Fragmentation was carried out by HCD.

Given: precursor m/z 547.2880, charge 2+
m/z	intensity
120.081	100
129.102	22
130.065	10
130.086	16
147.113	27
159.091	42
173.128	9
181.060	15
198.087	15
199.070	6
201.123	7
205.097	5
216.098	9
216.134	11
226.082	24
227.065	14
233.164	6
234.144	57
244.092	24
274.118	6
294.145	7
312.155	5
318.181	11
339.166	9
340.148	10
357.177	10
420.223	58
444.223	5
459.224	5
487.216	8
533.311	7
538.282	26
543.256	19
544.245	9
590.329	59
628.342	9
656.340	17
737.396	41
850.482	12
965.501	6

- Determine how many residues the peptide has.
  It contains 9 residues.

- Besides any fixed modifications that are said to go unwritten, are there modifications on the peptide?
  Nope.

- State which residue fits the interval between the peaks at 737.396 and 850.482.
  A difference of 113.086 is observed; it matches leucine or isoleucine (L/I), residue mass 113.084.

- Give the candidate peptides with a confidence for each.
  QDLFGIWSK
Estimated confidence: near certain, 99%

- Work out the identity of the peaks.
  147.113 y1, 234.144 y2, 420.223 y3, 533.311 y4, 590.329 y5, 737.396 y6, 850.482 y7, 965.501 y8, 244.092 b2, 357.177 b3, 129.102 y1-H2O, 130.086 y1-NH3, 216.134 y2-H2O, 226.082 b2-H2O, 227.065 b2-NH3, 339.166 b3-H2O, 340.148 b3-NH3, 487.216 b4-NH3, 543.256 b5-H2O, 544.245 b5-NH3, 656.340 b6-H2O, 216.098 a2, 538.282 precursor-H2O²⁺, 205.097 FG internal, 274.118 WS internal, 318.181 LFG internal, 444.223 GIWS internal, 120.081 immonium F, 159.091 immonium W

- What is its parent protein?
  Prostatic acid phosphatase (ACP3, P15309), residues 200 to 208.

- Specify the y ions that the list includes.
  y1, y2, y3, y4, y5, y6, y7 and y8.